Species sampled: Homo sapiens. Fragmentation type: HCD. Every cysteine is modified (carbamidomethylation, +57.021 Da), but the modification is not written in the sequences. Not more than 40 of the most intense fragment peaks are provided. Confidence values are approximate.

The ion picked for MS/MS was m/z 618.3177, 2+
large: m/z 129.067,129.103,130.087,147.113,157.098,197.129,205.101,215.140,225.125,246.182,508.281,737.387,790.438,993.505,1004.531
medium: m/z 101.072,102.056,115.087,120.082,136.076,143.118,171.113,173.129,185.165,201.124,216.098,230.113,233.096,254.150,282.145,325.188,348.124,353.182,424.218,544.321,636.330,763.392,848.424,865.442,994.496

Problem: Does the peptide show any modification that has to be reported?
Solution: No, none to report.

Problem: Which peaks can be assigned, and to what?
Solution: 147.113 -> y1; 246.182 -> y2; 508.281 -> y4; 737.387 -> y6; 865.442 -> y7; 993.505 -> y9; 129.103 -> y1-H2O; 130.087 -> y1-NH3; 848.424 -> y7-NH3; 424.218 -> y7-H2O 2+; 225.125 -> b2-H2O; 282.145 -> b3-H2O; 353.182 -> b4-H2O; 102.056 -> a1; 215.140 -> a2; 129.067 -> int GA; 143.118 -> int LG-CO; 171.113 -> int LG; 230.113 -> int QT; 101.072 -> immonium Q; 120.082 -> immonium F

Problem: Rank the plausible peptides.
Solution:
1. ELGAQTQFDVK (confidence 0.99)

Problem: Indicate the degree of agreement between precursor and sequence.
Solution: The calculated m/z comes out at 618.3170, for an error of +1.2 ppm.